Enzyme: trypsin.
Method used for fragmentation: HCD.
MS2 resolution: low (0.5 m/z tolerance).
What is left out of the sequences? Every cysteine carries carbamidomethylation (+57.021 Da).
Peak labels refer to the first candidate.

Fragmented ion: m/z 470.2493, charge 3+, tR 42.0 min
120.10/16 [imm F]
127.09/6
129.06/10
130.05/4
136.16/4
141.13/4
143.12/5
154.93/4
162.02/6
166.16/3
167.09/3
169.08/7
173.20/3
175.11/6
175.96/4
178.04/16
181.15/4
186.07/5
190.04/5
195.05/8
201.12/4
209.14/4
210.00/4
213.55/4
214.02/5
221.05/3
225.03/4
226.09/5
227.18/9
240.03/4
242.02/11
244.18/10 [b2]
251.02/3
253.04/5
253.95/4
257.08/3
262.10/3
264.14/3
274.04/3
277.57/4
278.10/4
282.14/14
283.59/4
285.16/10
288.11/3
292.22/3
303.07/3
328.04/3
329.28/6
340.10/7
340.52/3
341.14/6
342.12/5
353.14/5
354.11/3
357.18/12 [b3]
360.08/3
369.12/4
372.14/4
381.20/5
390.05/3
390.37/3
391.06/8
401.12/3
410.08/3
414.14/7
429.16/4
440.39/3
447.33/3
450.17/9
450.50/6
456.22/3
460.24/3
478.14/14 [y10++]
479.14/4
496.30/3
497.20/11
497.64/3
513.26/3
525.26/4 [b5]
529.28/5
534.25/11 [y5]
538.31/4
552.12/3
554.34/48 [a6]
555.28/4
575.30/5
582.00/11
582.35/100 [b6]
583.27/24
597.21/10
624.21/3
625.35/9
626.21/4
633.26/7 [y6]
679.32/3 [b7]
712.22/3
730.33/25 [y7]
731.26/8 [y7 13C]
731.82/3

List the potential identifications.
- SRLPAGPPVSGHFS [0.99]

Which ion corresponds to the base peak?
That peak, m/z 582.35, is b6: the first 6 residues (SRLPAG), charge 1+.